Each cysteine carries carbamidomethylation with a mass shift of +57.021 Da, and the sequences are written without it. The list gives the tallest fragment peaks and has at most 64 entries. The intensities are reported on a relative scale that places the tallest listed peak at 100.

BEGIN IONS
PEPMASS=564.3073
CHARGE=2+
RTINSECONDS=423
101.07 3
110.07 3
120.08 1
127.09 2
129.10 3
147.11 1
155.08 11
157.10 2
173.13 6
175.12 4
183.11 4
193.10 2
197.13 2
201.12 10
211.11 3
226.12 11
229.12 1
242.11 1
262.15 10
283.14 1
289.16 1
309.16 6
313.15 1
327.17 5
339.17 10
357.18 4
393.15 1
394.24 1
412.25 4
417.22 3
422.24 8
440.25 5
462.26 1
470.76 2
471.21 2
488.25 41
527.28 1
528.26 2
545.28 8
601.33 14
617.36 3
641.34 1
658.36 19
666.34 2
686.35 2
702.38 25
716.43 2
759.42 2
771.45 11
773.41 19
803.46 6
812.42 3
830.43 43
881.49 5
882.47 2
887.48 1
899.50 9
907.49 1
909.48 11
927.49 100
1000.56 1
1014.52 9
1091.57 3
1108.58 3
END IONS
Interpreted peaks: 127.09 = PG-CO internal | 155.08 = PG internal | 173.13 = a(2)+ | 175.12 = y(1)+ | 183.11 = b(2)-H2O+ | 201.12 = b(2)+ | 226.12 = PGA internal | 242.11 = SPG internal | 262.15 = y(2)+ | 313.15 = SPGA internal | 327.17 = PGAT internal | 440.25 = PGATL internal | 488.25 = y(4)+ | 527.28 = b(6)+ | 601.33 = y(5)+ | 702.38 = y(6)+ | 773.41 = y(7)+ | 812.42 = y(8)-H2O+ | 830.43 = y(8)+ | 909.48 = y(9)-H2O+ | 927.49 = y(9)+ | 1014.52 = y(10)+
What it could be:
1. ISPGATLPESR, 0.99
Modifications: none; Chemical formula: C48H82N14O17; Matched intensity: 69%; Bonds covered: 9 of 10; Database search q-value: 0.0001; Neutral mass: 1126.600 Da

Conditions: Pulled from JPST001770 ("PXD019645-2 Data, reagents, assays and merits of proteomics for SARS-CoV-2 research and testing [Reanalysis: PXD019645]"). Digestion was done with trypsin. Source instrument: Orbitrap Fusion Lumos.